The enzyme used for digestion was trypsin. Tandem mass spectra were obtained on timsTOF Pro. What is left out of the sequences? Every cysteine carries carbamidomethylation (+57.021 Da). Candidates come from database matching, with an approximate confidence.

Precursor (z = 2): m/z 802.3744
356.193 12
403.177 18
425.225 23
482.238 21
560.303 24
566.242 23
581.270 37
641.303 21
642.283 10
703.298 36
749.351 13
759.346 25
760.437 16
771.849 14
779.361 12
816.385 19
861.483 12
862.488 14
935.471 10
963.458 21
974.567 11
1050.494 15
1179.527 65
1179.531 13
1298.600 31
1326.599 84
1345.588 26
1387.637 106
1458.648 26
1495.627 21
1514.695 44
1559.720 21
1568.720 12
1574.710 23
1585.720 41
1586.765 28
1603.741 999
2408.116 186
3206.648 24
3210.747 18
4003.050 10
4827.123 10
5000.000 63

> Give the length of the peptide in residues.
The peptide is 12 residues long.

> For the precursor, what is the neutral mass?
The calculation (m/z − 1.00728) × 2 returns 1602.734 Da.

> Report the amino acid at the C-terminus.
Lysine, K.

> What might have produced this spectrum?
RMDYHLFSEFMK (99%)

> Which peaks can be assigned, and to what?
b3 at 403.177, y3 at 425.225, b7++ at 482.238, b4 at 566.242, b9-H2O++ at 581.270, y5 at 641.303, b5 at 703.298, b6 at 816.385, b7 at 963.458, b8 at 1050.494, b9 at 1179.527, y10-H2O at 1298.600, b10 at 1326.599, precursor at 1603.741